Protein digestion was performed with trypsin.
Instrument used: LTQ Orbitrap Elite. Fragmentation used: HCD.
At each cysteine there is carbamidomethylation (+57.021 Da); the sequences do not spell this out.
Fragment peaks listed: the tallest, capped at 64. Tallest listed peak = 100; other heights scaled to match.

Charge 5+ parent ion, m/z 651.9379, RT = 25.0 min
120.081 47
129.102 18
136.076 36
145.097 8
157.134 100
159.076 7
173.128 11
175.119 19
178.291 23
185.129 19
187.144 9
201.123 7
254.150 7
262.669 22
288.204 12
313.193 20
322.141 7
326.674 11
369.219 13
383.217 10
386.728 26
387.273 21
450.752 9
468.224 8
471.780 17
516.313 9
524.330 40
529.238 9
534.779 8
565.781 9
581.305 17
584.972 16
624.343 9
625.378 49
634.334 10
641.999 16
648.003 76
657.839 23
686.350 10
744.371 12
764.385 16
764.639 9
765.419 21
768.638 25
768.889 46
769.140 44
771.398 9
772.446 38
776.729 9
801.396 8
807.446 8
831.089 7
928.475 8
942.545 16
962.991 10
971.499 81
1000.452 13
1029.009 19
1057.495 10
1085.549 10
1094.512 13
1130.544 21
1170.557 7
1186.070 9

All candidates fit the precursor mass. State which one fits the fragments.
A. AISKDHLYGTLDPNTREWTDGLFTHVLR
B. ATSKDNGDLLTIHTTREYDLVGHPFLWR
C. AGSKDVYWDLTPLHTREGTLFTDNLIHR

AISKDHLYGTLDPNTREWTDGLFTHVLR, candidate A.

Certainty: almost certain
Peak identities: y1 175.119 | y2 288.204 | y3 387.273 | y4 524.330 | y4²⁺ 262.669 | y5 625.378 | y5²⁺ 313.193 | y6 772.446 | y6²⁺ 386.728 | y8 942.545 | y8²⁺ 471.780 | y16²⁺ 971.499 | y16³⁺ 648.003 | y17²⁺ 1029.009 | y17³⁺ 686.350 | y18²⁺ 1085.549 | y20³⁺ 776.729 | y21³⁺ 831.089 | b2 185.129 | b6²⁺ 326.674 | b7 765.419 | b7²⁺ 383.217 | b12²⁺ 657.839 | b21²⁺ 1186.070 | y16-NH3²⁺ 962.991 | b3-H2O 254.150 | b6-H2O 634.334 | b10-H2O²⁺ 534.779 | a2 157.134 | int. GT 159.076 | int. IS-CO 173.128 | int. IS 201.123 | int. YGT 322.141 | int. SKDH 468.224 | int. DHLY 529.238 | imm F 120.081 | imm Y 136.076